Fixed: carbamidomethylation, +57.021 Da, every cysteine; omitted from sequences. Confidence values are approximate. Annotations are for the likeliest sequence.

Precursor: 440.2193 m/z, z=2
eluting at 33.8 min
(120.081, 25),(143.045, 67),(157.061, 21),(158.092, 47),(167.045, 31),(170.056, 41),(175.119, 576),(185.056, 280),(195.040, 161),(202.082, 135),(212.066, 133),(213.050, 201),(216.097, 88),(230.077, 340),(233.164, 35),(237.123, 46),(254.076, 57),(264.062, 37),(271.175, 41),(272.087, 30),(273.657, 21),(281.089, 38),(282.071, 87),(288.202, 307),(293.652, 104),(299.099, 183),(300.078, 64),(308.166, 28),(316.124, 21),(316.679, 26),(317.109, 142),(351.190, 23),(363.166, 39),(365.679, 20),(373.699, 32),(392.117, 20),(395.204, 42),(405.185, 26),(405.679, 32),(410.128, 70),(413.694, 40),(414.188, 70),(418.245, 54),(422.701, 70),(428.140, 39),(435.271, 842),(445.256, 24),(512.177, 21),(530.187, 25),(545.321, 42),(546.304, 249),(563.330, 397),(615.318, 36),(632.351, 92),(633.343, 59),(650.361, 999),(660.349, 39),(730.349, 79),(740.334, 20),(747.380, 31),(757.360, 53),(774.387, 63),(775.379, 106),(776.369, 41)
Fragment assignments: {"y1 +R": 175.119, "y2 +L": 288.202, "y3 +F": 435.271, "y4 +Q": 563.330, "y5 +S": 650.361, "b2 +DN": 230.077, "b3 +S": 317.109, "y1-NH3": 158.092, "y2-NH3": 271.175, "y3-NH3": 418.245, "y4-H2O": 545.321, "y4-NH3": 546.304, "y4-NH3^2": 273.657, "y5-H2O": 632.351, "y5-H2O^2": 316.679, "y6-NH3": 747.380, "y6-H2O^2": 373.699, "b2-H2O": 212.066, "b2-NH3": 213.050, "b3-H2O": 299.099, "b4-NH3": 428.140, "a2": 202.082, "int(SQ)": 216.097, "int(SQF)": 363.166, "immonium F": 120.081}
Possible identities: {"DNSQFLR": 0.99}
Mods: none
Molecular formula: C37H58N12O13
Explained intensity: 70%
Bond coverage: 5 of 6
Protein's organism: Homo sapiens

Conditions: Organism of origin: Homo sapiens. The peptides come from proteins digested with trypsin. The spectra were recorded with HCD fragmentation.